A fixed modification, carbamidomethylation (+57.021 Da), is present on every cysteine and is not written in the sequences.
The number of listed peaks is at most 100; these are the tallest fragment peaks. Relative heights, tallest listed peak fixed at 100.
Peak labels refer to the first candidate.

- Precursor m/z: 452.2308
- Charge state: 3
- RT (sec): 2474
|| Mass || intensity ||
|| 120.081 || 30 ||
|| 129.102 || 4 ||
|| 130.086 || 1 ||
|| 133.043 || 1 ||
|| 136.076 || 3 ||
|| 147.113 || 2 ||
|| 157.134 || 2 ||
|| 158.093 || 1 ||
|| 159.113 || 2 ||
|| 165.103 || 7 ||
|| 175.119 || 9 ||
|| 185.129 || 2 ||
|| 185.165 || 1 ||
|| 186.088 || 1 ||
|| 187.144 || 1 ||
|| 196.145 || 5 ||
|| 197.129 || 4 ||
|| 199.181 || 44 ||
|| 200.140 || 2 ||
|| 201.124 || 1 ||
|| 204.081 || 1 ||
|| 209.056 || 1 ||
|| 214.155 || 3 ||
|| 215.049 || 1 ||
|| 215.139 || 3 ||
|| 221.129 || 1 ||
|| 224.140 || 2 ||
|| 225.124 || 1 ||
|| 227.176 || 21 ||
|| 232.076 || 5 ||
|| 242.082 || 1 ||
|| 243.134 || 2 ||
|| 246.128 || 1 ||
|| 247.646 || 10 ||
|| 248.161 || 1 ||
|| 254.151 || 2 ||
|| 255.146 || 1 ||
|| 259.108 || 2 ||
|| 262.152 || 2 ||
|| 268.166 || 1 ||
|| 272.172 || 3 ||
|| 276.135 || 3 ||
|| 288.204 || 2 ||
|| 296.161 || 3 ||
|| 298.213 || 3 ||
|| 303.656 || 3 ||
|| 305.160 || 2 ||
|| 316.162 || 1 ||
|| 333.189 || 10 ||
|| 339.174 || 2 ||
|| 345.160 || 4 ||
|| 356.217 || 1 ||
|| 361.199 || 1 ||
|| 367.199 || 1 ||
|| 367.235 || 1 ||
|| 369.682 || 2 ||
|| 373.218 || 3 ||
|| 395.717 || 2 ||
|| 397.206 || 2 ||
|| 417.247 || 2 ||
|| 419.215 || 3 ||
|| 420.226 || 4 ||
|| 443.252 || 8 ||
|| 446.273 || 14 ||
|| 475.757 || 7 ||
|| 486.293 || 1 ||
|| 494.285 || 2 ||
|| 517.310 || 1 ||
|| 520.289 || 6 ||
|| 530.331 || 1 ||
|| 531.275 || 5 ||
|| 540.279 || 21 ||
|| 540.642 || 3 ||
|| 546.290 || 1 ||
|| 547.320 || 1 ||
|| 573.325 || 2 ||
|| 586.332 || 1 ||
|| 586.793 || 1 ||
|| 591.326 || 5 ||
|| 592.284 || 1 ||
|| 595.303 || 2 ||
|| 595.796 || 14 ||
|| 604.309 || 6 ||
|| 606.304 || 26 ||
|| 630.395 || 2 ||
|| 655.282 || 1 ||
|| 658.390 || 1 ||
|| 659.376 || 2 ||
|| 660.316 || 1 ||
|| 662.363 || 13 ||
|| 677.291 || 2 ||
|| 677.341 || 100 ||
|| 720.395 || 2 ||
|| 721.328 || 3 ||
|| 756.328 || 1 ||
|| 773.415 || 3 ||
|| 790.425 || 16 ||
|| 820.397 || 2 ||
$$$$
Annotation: y1 (175.119), y3 (494.285), y3++ (247.646), y4++ (305.160), y5++ (369.682), y6++ (419.215), y7++ (475.757), y8++ (540.279), y9++ (604.309), b2 (276.135), y1-NH3 (158.093), y4-NH3 (592.284), y5-NH3 (721.328), y6-NH3 (820.397), y8-H2O++ (531.275), y9-H2O++ (595.303), y9-NH3++ (595.796), b2-NH3 (259.108), imm(F) (120.081), imm(Y) (136.076)
Hits:
1. FQELVEDYRR, 99%
Elemental formula: C60H91N17O19 | Monoisotopic mass: 1353.6677 Da | Intensity explained: 24% | Cleavages seen: 8 of 9 | Measured neutral mass: 1353.671 Da | Stretches of unproven order: Y8-R9

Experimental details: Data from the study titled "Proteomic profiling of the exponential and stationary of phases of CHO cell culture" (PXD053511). The sample was sourced from Cricetulus griseus. Conditions of this sample: strain: CHO-K1GS (non-antibody producing); material: cell pellet; medium: CD FortiCHO with 4 mM L-glutamine; treatment: cycloheximide before harvest; dose: 100 µg/ml for 5 min; time: 96 h (exponential phase). Digestion enzyme: trypsin. Mass spectrometer: Orbitrap Eclipse. Fragmentation method: HCD.